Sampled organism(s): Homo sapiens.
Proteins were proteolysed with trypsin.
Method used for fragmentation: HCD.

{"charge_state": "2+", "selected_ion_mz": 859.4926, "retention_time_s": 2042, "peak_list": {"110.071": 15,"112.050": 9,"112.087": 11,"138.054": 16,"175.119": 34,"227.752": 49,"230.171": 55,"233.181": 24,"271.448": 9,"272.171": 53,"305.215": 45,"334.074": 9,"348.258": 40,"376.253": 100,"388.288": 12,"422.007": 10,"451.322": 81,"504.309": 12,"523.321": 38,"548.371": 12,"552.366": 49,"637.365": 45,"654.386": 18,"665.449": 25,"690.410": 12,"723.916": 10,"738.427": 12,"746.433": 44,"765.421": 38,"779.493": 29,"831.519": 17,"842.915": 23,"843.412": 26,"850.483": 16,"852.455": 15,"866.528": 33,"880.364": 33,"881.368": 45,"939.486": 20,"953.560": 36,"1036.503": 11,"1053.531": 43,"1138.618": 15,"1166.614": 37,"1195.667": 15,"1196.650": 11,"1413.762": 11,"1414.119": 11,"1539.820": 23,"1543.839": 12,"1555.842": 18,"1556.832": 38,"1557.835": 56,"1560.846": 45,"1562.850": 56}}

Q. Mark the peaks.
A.
  451.322 y1 +K[TMTpro]
  552.366 y2 +T
  665.449 y3 +L
  779.493 y4 +N
  866.528 y5 +S
  953.560 y6 +S
  1195.667 y8 +NQ
  376.253 b1 +[TMTpro]-A
  523.321 b2 +F
  637.365 b3 +N
  765.421 b4 +Q
  852.455 b5 +S
  939.486 b6 +S
  1053.531 b7 +N
  1166.614 b8 +L
  1036.503 b7-NH3
  348.258 a1
  1138.618 a8
  850.483 prec-H2O²⁺
  305.215 whole tag

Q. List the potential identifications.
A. [TMTpro]-AFNQSSNLTK[TMTpro] (very high)

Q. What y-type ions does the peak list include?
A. y1, y2, y3, y4, y5, y6 and y8.

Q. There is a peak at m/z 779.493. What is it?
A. The peak at m/z 779.493 is assigned to y4, which represents the last 4 residues (NLTK), charge 1+.

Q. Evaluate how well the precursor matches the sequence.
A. theoretical_mz=859.4901; error=+2.9 ppm.

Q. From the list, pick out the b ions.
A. b1, b2, b3, b4, b5, b6, b7 and b8.